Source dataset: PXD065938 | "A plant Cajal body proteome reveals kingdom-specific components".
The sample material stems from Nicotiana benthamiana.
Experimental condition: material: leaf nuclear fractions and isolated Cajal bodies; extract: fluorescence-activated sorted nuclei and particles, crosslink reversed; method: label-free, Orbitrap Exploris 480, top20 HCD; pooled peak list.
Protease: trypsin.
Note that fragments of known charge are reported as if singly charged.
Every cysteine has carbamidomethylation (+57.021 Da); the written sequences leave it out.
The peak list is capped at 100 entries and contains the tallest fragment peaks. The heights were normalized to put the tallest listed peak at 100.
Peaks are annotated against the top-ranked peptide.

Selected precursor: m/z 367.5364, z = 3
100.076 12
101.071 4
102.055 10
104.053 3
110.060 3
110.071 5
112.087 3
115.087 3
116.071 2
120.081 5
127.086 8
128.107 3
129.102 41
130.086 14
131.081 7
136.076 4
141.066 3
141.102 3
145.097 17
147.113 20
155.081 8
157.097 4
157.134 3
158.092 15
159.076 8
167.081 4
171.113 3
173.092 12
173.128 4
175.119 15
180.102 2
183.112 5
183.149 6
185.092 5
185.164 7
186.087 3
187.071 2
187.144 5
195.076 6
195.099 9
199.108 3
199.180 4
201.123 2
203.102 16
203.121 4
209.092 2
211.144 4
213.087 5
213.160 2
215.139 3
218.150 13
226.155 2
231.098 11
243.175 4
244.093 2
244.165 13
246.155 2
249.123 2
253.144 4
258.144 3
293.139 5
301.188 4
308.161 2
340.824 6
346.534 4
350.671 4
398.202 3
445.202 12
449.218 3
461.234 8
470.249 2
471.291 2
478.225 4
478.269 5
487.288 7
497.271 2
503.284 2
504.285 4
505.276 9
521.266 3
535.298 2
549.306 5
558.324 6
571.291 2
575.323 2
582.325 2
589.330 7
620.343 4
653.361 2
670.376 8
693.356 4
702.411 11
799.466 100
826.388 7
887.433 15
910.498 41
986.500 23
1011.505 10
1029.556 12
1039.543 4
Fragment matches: imm(E) = 102.055 | y1-H2O = 129.102 | y1-NH3 = 130.086 | a2 = 145.097 | y1 = 147.113 | b2-H2O = 155.081 | b2 = 173.092 | y2-NH3 = 201.123 | y2 = 218.150 | y4 = 461.234 | internal PLKNE = 582.325 | y5 = 589.330 | internal PLKNEA = 653.361 | y6 = 702.411 | y7 = 799.466 | y8-H2O = 910.498 | y9 = 1029.556
Best candidate: ATEPLKNEAK
P(correct): 0.99
Elemental formula: C47H81N13O17 | Monoisotopic mass: 1099.5873 Da | Precursor error: +0.0 ppm | Backbone bonds with an ion: 8 of 9 | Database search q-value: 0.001